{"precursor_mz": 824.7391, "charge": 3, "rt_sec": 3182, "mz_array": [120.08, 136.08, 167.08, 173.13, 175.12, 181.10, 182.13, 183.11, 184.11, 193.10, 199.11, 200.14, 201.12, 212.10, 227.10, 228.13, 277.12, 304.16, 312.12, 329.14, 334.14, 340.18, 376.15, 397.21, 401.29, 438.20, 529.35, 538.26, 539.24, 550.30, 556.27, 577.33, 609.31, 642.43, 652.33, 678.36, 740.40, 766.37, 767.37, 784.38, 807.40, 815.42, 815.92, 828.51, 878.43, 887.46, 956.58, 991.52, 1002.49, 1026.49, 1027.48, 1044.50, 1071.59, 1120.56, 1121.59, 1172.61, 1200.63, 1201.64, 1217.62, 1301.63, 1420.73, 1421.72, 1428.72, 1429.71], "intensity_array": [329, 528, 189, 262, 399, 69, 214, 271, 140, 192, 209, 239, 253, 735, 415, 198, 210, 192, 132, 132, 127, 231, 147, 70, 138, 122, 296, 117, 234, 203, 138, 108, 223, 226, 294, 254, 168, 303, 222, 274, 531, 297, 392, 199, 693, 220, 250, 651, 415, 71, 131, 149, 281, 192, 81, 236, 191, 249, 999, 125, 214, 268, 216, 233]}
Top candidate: QAELNIDIM[+15.9949]PNPELAEQFVER
Estimated probability: 0.99
Mods: oxidation on M9; Chemical formula: C107H170N28O37S; Calculated mass: 2471.2002 Da; Error: -1.9 ppm; Matched intensity: 58%; Protein: Dynein axonemal intermediate chain 2 (DNAI2, Q9GZS0); Position in protein: 24-44; Precursor neutral mass: 2471.195 Da; Order taken from the database: Q1-E3, L4-N5, I6-D7, I8-M9, P10-N11, F18-V19
Ions assigned:
y1 +R	175.12
y2 +E	304.16
y4 +FV	550.30
y5 +Q	678.36
y6 +E	807.40
y7 +A	878.43
y8 +L	991.52
y9 +E	1120.56
y10 +P	1217.62
y10^2+	609.31
y12 +PN	1428.72
b3 +QAE	329.14
b5 +LN	556.27
b7 +ID	784.38
b9 +IM[+15.9949]	1044.50
b3-17	312.12
b5-18	538.26
b5-17	539.24
b6-17	652.33
b7-18	766.37
b7-17	767.37
b9-18	1026.49
b9-17	1027.48
int. PN-28	184.11
int. PE-28	199.11
int. LN-28	200.14
int. PN	212.10
int. PE	227.10
int. LN	228.13
int. PEL	340.18
int. DIM[+15.9949]	376.15
int. PNPE	438.20
imm. F	120.08

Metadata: The sample analysed here came from Homo sapiens. Proteins were digested with trypsin. Fragment ions were generated by HCD.